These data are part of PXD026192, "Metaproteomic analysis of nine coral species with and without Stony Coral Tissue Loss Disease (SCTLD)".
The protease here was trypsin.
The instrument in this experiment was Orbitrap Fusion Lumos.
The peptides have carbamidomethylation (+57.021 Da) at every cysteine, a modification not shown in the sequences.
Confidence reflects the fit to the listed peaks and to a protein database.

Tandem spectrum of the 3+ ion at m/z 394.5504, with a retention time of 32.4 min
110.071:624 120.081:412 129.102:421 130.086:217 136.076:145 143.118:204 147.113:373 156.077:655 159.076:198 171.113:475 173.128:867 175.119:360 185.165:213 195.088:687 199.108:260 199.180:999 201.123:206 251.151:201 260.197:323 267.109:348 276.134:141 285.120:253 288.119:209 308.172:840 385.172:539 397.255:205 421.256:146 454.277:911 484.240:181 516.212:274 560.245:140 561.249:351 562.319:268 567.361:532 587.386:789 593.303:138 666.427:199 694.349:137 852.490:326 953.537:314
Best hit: MPTGEVLGHIK
ID confidence: confident
Elemental formula: C52H88N14O15S
Theoretical neutral mass: 1180.6274 Da
Mass error: +1.6 ppm
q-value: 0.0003
Measured neutral mass: 1180.629 Da
Order not fixed by the main ion series: M1-P2, G4-E5
Fragment matches:
110.071,Imm-H
129.102,y1-H2O
130.086,y1-NH3
147.113,y1
260.197,y2
288.119,internal TGE
308.172,internal LGH
385.172,internal PTGE
397.255,y3
421.256,internal LGHI
454.277,y4
484.240,internal PTGEV
516.212,b5
567.361,y5
666.427,y6
852.490,y8
953.537,y9